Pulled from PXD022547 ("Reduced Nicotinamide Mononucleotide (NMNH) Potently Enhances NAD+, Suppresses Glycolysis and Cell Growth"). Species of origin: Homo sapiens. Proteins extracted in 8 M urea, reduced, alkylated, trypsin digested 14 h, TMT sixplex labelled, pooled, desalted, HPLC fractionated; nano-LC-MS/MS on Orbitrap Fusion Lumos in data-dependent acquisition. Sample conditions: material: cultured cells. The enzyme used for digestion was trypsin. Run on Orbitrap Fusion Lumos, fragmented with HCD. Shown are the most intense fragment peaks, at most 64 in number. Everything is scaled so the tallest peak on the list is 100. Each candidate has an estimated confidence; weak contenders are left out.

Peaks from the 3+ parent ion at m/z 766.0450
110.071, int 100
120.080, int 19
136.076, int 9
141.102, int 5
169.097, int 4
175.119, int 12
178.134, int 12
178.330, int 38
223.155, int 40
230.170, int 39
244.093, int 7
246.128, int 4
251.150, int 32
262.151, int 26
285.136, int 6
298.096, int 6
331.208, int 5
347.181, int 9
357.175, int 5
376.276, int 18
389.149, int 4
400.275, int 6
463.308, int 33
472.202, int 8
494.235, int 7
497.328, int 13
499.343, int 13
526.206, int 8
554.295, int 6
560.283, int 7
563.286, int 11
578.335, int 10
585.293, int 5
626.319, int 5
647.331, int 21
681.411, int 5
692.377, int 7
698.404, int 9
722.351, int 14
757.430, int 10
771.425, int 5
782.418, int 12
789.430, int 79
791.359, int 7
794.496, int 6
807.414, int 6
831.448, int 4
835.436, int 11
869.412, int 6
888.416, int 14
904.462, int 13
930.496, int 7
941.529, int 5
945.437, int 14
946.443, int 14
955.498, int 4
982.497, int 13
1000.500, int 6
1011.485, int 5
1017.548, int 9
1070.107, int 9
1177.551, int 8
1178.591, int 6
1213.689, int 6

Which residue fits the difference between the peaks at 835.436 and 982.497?
The two peaks differ by 147.061; this matches phenylalanine (F), residue mass 147.068.

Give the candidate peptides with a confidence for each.
1) HLNEIDLFHC(cam)IDPNDSK(tmt) 99%

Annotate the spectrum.
immonium H	110.071
y5	789.430
a2	223.155
whole tag	230.170
y2	463.308
b2	251.150
immonium F	120.080
y1	376.276
b6	722.351
y6	904.462
b8	982.497
b7	835.436
y3	578.335
y7	1017.548
b3-H2O	347.181
int HC(cam)ID	526.206
int NEID	472.202
b4	494.235
b9^2+	560.283
y4	692.377
int NE	244.093
int HC(cam)	298.096
int FH	285.136
y5-H2O	771.425
int LNE	357.175
int C(cam)ID	389.149

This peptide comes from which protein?
Prostaglandin E synthase 3 (PTGES3, Q15185), residues 49 to 65.